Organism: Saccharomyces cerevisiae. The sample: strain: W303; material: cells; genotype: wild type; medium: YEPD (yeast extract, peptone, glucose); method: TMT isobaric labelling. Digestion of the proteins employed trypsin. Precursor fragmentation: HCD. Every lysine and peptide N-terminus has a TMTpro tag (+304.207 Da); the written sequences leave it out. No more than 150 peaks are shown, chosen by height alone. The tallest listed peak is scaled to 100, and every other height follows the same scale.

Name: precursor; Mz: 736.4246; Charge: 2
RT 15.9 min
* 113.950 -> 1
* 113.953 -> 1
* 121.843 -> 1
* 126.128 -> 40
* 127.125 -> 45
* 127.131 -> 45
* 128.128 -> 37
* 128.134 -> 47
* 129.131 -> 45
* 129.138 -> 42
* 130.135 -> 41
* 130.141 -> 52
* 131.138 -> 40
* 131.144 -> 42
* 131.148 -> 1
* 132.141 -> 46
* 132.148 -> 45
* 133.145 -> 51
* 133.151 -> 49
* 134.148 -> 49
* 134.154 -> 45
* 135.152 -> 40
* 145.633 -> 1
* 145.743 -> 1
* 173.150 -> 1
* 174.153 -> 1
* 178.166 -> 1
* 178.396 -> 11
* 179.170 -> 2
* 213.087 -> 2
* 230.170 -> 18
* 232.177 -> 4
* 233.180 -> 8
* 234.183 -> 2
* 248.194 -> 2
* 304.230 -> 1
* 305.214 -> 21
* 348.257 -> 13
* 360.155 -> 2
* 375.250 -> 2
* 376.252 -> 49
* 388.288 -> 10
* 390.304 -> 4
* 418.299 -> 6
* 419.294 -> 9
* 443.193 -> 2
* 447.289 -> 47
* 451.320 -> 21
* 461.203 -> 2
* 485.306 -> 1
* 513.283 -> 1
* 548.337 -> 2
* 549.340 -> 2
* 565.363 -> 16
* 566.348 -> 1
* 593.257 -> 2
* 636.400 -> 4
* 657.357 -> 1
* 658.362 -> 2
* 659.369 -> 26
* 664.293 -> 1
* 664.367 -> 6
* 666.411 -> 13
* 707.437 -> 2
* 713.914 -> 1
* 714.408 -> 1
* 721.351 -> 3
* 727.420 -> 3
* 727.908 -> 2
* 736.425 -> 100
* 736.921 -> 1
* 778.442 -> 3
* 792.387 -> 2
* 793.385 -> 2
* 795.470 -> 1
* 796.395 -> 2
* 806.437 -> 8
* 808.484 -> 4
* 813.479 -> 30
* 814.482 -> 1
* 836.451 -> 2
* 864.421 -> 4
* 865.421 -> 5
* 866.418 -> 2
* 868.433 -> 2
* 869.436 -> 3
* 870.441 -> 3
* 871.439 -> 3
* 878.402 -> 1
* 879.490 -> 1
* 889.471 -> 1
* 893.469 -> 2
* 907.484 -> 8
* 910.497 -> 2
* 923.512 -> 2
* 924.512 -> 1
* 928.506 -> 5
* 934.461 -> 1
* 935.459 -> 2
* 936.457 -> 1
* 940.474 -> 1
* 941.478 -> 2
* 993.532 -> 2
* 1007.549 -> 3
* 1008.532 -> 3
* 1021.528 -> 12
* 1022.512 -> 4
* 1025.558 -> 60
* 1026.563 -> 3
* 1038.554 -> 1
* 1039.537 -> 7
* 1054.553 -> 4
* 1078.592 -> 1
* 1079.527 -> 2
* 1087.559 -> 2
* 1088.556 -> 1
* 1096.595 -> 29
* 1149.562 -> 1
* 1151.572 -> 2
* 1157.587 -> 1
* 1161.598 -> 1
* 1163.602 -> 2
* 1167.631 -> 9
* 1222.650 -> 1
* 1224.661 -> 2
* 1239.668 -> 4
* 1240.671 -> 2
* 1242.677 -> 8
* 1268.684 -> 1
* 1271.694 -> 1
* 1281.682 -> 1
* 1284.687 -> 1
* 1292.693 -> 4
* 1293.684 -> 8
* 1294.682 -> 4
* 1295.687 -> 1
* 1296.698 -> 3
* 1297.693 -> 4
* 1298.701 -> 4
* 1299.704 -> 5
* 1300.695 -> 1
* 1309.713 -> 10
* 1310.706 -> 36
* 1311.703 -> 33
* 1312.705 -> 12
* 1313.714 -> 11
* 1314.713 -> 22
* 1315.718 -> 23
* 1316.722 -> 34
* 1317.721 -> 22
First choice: AAPDFTNK (prob. 99%)
Modified residues: only the fixed ones
Formula: C54[13C]14H108N12[15N]4O19
Error: +1.3 ppm
Backbone bonds with an ion: 7 of 7
Protein match: Ribosome assembly protein 3 (RSA3, Q05942)
Residues: 181-188
Species: Saccharomyces cerevisiae
Precursor neutral mass: 1470.835 Da
Residues the ladder does not order: none
Explained peaks:
- prec^2, 736.43
- y6, 1025.56
- reporter, 130.14
- reporter, 133.15
- reporter, 133.15
- reporter, 134.15
- b1, 376.25
- b2, 447.29
- reporter, 128.13
- reporter, 132.14
- reporter, 132.15
- reporter, 134.15
- reporter, 127.13
- reporter, 129.13
- reporter, 127.13
- reporter, 131.14
- reporter, 129.14
- reporter, 130.14
- reporter, 135.15
- reporter, 131.14
- reporter, 126.13
- reporter, 128.13
- y4, 813.48
- y7, 1096.60
- b4, 659.37
- whole tag, 305.21
- y1, 451.32
- y2, 565.36
- y3, 666.41
- a1, 348.26
- b7, 1021.53
- a2, 419.29
- b6, 907.48
- b5, 806.44
- y5, 928.51
- a5, 778.44
- y6-NH3, 1008.53
- y6-H2O, 1007.55
- prec-H2O^2, 727.42
- y6 iso1, 1026.56
- a7, 993.53
- int. PDFT, 461.20
- prec-NH3^2, 727.91
- y2-NH3, 548.34
- int. PDF, 360.16
- int. PD, 213.09
- y5-H2O, 910.50
- prec^2 iso1, 736.92
- reporter, 131.15
- b6-H2O, 889.47
- y4-H2O, 795.47
- y7-H2O, 1078.59
- a6, 879.49
- y6^2, 513.28
- y4 iso1, 814.48